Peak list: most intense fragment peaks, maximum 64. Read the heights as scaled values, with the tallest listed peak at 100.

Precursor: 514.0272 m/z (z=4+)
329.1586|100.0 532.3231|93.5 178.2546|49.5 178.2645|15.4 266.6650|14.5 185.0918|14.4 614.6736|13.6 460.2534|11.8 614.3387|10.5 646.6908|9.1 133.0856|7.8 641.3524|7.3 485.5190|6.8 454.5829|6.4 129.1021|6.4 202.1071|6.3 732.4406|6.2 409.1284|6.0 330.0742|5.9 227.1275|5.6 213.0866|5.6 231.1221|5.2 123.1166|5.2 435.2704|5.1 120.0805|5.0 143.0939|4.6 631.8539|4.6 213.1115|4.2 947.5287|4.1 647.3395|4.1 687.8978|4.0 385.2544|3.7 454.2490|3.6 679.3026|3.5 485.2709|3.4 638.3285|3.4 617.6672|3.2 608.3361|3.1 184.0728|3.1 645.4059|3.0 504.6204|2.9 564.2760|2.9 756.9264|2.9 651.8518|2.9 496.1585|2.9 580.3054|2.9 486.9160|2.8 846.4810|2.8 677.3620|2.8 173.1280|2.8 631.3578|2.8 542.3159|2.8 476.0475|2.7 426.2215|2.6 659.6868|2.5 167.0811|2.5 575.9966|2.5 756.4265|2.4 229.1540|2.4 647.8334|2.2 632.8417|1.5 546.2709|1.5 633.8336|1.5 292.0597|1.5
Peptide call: DPDTLHIWKTNSLPLRF
Chance of being right: 99%
Mods: none
Elemental formula: C95H145N25O26
Calculated monoisotopic mass: 2052.0793 Da
Error: +0.2 ppm
Share of listed intensity explained: 42%
Bond coverage: 13 of 16
Species: Homo sapiens
Precursor neutral mass: 2052.080 Da
Residues the ladder does not order: W8-K9, L15-F17
Interpreted peaks:
329.1586|100.0[?] 532.3231|93.5[y4] 178.2546|49.5[?] 178.2645|15.4[?] 266.6650|14.5[y4²⁺] 185.0918|14.4[a2] 614.6736|13.6[y15³⁺ 13C] 460.2534|11.8[?] 614.3387|10.5[y15³⁺] 646.6908|9.1[y16³⁺] 133.0856|7.8[?] 641.3524|7.3[?] 485.5190|6.8[y16⁴⁺ 13C] 454.5829|6.4[?] 129.1021|6.4[?] 202.1071|6.3[?] 732.4406|6.2[y6] 409.1284|6.0[?] 330.0742|5.9[?] 227.1275|5.6[?] 213.0866|5.6[b2] 231.1221|5.2[?] 123.1166|5.2[?] 435.2704|5.1[y3] 120.0805|5.0[F immonium] 143.0939|4.6[?] 631.8539|4.6[?] 213.1115|4.2[?] 947.5287|4.1[y8] 647.3395|4.1[?] 687.8978|4.0[y11²⁺] 385.2544|3.7[?] 454.2490|3.6[?] 679.3026|3.5[b6] 485.2709|3.4[y16⁴⁺] 638.3285|3.4[?] 617.6672|3.2[?] 608.3361|3.1[?] 184.0728|3.1[?] 645.4059|3.0[y5] 504.6204|2.9[y12³⁺] 564.2760|2.9[int PDTLH] 756.9264|2.9[y12²⁺ 13C] 651.8518|2.9[?] 496.1585|2.9[?] 580.3054|2.9[?] 486.9160|2.8[?] 846.4810|2.8[y7] 677.3620|2.8[int PDTLHI] 173.1280|2.8[?] 631.3578|2.8[y10²⁺] 542.3159|2.8[y13³⁺] 476.0475|2.7[?] 426.2215|2.6[?] 659.6868|2.5[?] 167.0811|2.5[?] 575.9966|2.5[y14³⁺] 756.4265|2.4[y12²⁺] 229.1540|2.4[?] 647.8334|2.2[?] 632.8417|1.5[?] 546.2709|1.5[?] 633.8336|1.5[?] 292.0597|1.5[?]

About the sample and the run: The sample analysed here came from Homo sapiens. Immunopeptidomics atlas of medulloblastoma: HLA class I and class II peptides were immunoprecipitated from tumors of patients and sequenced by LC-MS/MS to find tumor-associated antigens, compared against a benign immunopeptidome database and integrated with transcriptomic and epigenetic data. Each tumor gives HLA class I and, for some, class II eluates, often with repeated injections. Experimental condition: material: brain tumor tissue; clinical group: medulloblastoma; extract: HLA class II immunoprecipitation (Tü39 and L243). Protease treatment was omitted before the peptides were measured. Data were collected with HCD fragmentation on Orbitrap Fusion Lumos.